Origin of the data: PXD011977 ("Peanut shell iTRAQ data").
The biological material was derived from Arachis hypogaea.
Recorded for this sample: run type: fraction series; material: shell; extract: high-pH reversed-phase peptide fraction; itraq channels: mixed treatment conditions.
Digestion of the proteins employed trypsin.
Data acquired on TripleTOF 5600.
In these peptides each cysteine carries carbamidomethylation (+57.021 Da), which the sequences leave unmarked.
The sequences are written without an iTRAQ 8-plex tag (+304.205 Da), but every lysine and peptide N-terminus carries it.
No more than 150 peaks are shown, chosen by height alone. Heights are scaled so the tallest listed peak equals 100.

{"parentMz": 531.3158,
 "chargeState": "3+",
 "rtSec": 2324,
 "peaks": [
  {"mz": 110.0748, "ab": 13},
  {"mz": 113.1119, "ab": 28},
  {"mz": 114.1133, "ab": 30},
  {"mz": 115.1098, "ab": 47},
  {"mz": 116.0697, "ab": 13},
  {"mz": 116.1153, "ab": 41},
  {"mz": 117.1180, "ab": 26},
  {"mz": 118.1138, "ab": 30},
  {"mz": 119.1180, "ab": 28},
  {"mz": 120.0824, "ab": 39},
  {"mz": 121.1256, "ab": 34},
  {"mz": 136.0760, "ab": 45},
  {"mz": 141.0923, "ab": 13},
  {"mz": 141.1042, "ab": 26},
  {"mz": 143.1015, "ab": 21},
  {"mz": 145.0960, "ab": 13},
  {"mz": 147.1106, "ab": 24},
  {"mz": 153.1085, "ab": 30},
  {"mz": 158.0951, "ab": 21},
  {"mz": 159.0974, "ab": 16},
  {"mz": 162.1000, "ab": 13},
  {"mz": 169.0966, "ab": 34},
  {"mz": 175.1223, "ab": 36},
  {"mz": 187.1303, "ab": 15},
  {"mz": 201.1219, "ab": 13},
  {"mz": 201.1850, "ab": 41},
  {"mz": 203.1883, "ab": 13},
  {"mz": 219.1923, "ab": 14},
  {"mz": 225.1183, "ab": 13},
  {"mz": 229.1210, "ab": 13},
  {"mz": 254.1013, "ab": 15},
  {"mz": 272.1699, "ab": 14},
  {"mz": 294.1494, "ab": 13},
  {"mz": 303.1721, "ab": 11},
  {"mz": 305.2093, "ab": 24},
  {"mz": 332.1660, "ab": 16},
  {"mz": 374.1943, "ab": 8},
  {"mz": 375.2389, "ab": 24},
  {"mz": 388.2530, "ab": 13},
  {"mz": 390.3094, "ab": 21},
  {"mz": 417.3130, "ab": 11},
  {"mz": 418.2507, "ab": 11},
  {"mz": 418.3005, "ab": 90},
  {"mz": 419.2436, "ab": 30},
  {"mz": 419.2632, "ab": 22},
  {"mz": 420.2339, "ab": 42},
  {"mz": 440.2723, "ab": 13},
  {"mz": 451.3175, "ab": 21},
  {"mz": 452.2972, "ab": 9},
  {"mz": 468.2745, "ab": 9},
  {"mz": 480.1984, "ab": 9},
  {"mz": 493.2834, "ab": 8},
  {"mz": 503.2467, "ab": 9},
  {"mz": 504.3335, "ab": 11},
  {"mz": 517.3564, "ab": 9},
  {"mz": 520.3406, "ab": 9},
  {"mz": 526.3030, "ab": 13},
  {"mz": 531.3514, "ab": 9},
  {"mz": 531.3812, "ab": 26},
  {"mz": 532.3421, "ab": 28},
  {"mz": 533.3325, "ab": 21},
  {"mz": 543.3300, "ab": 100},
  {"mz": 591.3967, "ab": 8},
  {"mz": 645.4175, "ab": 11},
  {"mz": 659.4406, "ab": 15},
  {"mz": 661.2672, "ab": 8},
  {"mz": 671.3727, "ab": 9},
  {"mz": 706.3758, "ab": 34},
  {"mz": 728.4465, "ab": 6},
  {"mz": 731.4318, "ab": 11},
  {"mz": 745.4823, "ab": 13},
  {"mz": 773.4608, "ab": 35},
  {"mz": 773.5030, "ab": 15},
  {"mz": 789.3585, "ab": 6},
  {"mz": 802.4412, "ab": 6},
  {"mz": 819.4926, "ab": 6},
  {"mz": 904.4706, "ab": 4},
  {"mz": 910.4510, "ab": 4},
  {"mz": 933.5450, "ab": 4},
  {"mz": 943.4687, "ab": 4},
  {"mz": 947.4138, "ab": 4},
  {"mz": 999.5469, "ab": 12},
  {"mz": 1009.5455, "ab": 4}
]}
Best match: LIQNLYPALSR
Assignment confidence: firm
Molecular formula: C66[13C]7H122N19[15N]O19; Bond coverage: 7 of 10; Source protein: glutamate dehydrogenase [NAD(P)(+)] (Ahy_B10g106157, A0A444X9X5); Position in protein: 498-508; Organism: Arachis hypogaea
Labelled peaks:
ion	m/z
reporter ion	113.1119
reporter ion	114.1133
reporter ion	115.1098
reporter ion	116.1153
reporter ion	117.1180
reporter ion	118.1138
reporter ion	119.1180
imm(Y)	136.0760
y1-17	158.0951
y1	175.1223
y5^2	272.1699
internal-YPA	332.1660
y3	375.2389
a1	390.3094
b1	418.3005
y5-17	526.3030
y5	543.3300
b3	659.4406
y6	706.3758
b4	773.5030
y7-17	802.4412
y7	819.4926